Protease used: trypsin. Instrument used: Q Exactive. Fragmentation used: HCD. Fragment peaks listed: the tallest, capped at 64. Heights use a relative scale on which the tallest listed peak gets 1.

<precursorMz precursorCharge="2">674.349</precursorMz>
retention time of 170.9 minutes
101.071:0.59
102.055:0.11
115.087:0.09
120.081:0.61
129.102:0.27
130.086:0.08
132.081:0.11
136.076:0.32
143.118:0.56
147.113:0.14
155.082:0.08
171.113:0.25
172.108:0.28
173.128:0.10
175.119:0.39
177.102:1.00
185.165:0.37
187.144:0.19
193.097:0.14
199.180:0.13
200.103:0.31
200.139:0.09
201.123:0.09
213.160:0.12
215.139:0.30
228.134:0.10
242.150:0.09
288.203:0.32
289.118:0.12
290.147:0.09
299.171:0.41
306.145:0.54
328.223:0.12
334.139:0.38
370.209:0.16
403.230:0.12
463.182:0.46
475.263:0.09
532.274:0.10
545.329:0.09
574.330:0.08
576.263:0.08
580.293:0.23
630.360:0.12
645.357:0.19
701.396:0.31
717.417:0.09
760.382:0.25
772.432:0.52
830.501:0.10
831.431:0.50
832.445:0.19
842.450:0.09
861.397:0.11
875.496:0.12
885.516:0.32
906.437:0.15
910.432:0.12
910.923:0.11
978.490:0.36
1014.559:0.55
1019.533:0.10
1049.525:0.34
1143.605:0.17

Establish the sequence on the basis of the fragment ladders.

The uncharged mass of the precursor at m/z 674.349 (2+) is 1346.683 Da.

The y ladder begins at 19.018 (water plus a proton) and is read from the C-terminus:
y1 175.119: +156.101 = R
y2 290.147: +115.028 = D
y3 403.230: +113.083 = L/I
y5 630.360: +227.130 = a gap consistent with A + R, or L/I + N, or Q + V
y6 701.396: +71.036 = A
y7 772.432: +71.036 = A
y8 885.516: +113.084 = L/I
y9 1014.559: +129.043 = E
y10 1143.605: +129.046 = E
Going from the last y ion to the whole peptide (MH+): 204.09 = F with the terminal +57.02

b series | from N-terminus | start H+ (1.007):
b2 334.139: +333.132 = a gap consistent with F + W, or M(+15.99) + W
b3 463.182: +129.043 = E
b4 576.263: +113.081 = L/I

Combined: [+57.0215]-FEELAA(227.130 Da)LDR. These steps give only the mass of each gap. Any L could be I.

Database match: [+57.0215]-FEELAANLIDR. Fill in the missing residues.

Gap 227.130 -> NL (227.127)
The whole peptide comes to 1346.683 Da, against 1346.683 measured.

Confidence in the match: 85%
Fragment assignments: {"102.055": "imm(E)", "120.081": "imm(F)", "175.119": "y1", "177.102": "a1", "290.147": "y2", "299.171": "ANL internal", "306.145": "a2", "334.139": "b2", "370.209": "LAAN internal", "403.230": "y3", "463.182": "b3", "576.263": "b4", "630.360": "y5", "701.396": "y6", "772.432": "y7", "885.516": "y8", "1014.559": "y9", "1143.605": "y10"}